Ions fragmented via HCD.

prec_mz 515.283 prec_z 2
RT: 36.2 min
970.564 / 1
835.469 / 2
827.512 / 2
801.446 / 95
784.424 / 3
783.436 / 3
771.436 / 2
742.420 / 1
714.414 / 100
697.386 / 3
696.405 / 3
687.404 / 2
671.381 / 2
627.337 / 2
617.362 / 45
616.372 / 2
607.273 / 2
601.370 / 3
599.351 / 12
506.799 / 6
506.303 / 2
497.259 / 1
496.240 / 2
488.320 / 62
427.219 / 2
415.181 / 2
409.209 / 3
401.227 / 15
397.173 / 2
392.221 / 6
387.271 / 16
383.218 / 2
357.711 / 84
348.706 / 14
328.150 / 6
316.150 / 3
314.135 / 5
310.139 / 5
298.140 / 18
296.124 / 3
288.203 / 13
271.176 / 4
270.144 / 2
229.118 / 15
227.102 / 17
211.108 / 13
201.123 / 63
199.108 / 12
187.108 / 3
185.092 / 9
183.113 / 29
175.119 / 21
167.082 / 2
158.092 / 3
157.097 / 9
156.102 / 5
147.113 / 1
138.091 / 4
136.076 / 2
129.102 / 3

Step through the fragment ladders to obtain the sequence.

With m/z 515.283 and charge 2+, the precursor has a neutral mass of 1028.551 Da.

Series: y; read from: C-terminus; start: water plus a proton (19.018):
y1 175.119: +156.101 = R
y2 288.203: +113.084 = L/I
y3 387.271: +99.068 = V
y4 488.320: +101.049 = T
y5 617.362: +129.042 = E
y6 714.414: +97.052 = P
y7 801.446: +87.032 = S
How far from the last y ion to MH+? 228.11 = a gap that may be D + L/I, or E + V, or M + P (this step gives no order)

Series: b; read from: N-terminus; start: a proton (1.007):
b2 229.118: +228.111 = a gap that may be D + L/I, or E + V, or M + P (this step gives no order)
b3 316.150: +87.032 = S

That gives {228.111}SPETVLR; these steps do not settle the rest. Leu and Ile weigh the same, so both are written L.

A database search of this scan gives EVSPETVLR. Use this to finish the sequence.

Gap 228.111 -> EV (228.111)
Calculated mass 1028.550 Da; observed 1028.551 Da.

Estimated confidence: 99%
Ions assigned: 157.097: internal SP-CO, 158.092: y1-NH3, 167.082: internal SP-H2O, 175.119: y1, 185.092: internal SP, 187.108: internal VS, 199.108: internal PE-CO, 201.123: a2, 211.108: b2-H2O, 227.102: internal PE, 229.118: b2, 271.176: y2-NH3, 288.203: y2, 296.124: internal SPE-H2O, 298.140: b3-H2O, 310.139: internal PET-H2O, 314.135: internal SPE, 316.150: b3, 328.150: internal PET, 348.706: y6-H2O++, 357.711: y6++, 387.271: y3, 392.221: y7-H2O++, 401.227: y7++, 415.181: internal SPET, 427.219: internal PETV, 488.320: y4, 599.351: y5-H2O, 617.362: y5, 696.405: y6-H2O, 697.386: y6-NH3, 714.414: y6, 783.436: y7-H2O, 784.424: y7-NH3, 801.446: y7